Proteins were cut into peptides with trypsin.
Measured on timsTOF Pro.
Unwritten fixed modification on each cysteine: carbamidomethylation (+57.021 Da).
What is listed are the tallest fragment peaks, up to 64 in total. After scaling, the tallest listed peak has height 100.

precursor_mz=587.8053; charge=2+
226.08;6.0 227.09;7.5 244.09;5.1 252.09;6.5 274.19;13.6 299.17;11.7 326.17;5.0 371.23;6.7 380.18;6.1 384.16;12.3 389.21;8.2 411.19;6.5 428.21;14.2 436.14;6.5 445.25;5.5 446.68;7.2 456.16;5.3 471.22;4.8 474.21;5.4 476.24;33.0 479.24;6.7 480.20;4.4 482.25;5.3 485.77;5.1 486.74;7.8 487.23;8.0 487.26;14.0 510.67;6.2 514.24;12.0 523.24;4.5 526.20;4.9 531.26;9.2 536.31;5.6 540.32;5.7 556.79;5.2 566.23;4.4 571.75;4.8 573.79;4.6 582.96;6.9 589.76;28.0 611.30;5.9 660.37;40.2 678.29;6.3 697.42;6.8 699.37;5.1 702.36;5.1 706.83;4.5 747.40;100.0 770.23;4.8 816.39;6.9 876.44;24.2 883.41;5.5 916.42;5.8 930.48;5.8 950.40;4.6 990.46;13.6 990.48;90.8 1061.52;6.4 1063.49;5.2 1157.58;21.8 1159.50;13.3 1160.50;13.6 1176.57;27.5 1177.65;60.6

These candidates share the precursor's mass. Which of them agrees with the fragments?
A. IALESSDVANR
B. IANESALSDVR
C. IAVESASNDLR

B
Matching b and y ions: 3 for A, 12 for B and 3 for C.

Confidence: high, 99%
Peak identities:
226.08	internal-NE-18
244.09	internal-NE
274.19	y2
299.17	b3
389.21	y3
411.19	b4-17
428.21	b4
476.24	y4
486.74	y9-18(2+)
487.23	y9-17(2+)
531.26	y10(2+)
660.37	y6
699.37	b7
747.40	y7
876.44	y8
883.41	b9-18
990.48	y9
1061.52	y10